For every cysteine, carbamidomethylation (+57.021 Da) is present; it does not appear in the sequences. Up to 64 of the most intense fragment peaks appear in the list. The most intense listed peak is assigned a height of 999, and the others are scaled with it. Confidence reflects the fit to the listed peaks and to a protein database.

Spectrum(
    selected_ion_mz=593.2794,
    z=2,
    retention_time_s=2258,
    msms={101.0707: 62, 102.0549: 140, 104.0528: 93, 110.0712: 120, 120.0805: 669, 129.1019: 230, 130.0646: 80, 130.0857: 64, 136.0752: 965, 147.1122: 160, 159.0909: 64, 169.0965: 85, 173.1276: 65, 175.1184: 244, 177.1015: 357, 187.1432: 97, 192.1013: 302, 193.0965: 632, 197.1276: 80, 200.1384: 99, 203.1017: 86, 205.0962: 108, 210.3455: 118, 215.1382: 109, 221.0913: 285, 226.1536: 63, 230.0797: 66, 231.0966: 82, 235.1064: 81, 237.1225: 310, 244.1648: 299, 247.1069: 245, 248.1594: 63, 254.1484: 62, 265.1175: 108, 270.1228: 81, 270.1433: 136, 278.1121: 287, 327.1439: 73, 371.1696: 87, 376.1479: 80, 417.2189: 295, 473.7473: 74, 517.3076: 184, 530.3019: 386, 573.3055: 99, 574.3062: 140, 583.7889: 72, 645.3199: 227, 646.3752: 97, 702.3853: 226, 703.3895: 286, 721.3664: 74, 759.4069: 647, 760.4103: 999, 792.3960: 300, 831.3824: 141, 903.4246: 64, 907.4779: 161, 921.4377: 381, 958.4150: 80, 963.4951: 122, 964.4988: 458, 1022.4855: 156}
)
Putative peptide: YTEFDLGANR [99%]
Formula: C52H76N14O18 | Monoisotopic mass: 1184.5462 Da | Intensity explained: 33% | Cleavages seen: 6 of 9 | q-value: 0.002 | Protein: Lysosomal aspartic protease-like (LOC116286470, A0A6P8H8V3) | Neutral mass: 1184.544 Da | Order not fixed by the main ion series: F4-D5, G7-N9
Ions assigned:
102.0549 imm E
120.0805 imm F
136.0752 imm Y
175.1184 y1
237.1225 a2
247.1069 b2-H2O
265.1175 b2
376.1479 b3-H2O
417.2189 y4
530.3019 y5
792.3960 y7
903.4246 y8-H2O
921.4377 y8
1022.4855 y9

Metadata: The biological material was derived from Actinia fragacea. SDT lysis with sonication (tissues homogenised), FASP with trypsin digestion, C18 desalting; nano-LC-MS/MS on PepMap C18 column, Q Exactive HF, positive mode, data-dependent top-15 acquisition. The protein sample was treated with trypsin for digestion. The measurements used Q Exactive HF as the mass spectrometer and HCD for fragmentation.